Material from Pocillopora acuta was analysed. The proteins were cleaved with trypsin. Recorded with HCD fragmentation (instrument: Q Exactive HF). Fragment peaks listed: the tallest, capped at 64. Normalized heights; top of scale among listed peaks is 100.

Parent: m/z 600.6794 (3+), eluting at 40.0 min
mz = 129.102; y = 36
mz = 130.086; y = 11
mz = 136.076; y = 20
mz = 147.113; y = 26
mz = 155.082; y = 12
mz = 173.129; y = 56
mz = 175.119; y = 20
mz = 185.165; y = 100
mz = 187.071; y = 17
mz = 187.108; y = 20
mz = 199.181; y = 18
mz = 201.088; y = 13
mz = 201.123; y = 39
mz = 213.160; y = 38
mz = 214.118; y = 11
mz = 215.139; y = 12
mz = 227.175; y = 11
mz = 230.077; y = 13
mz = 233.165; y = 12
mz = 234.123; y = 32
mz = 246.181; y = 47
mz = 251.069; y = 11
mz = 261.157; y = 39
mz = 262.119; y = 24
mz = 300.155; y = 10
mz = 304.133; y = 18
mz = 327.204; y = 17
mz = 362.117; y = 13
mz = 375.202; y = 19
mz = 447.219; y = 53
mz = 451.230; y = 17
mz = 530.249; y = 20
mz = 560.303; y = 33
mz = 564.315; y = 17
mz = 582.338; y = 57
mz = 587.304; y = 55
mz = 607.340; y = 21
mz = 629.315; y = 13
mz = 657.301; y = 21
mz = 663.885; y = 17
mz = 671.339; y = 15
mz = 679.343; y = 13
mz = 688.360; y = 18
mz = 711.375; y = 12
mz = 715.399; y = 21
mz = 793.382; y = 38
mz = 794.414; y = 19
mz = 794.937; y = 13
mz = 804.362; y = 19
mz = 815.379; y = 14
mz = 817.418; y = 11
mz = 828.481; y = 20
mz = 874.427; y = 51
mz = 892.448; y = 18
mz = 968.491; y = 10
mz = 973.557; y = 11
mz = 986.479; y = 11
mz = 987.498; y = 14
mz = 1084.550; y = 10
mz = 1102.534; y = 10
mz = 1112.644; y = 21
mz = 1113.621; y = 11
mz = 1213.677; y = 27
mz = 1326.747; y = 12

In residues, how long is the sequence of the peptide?
The peptide has 16 residues.

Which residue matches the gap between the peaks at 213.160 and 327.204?
Between the peaks lies a gap of 114.044, matching asparagine (N), for which the residue mass is 114.043.

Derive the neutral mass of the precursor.
M = (m/z − 1.00728) × 3 = 1799.016 Da.

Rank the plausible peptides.
#1 IVNFLTGNLLKPEDVK	0.99

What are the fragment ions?
185.165 -> a2, 587.304 -> y5, 246.181 -> y2, 213.160 -> b2, 129.102 -> y1-H2O, 1213.677 -> y11, 147.113 -> y1, 1112.644 -> y10, 607.340 -> y11²⁺, 715.399 -> y6, 828.481 -> y7, 375.202 -> int. NFL, 663.885 -> y12²⁺, 327.204 -> b3, 130.086 -> y1-NH3

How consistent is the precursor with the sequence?
The error is -1.6 ppm relative to the theoretical m/z of 600.6804.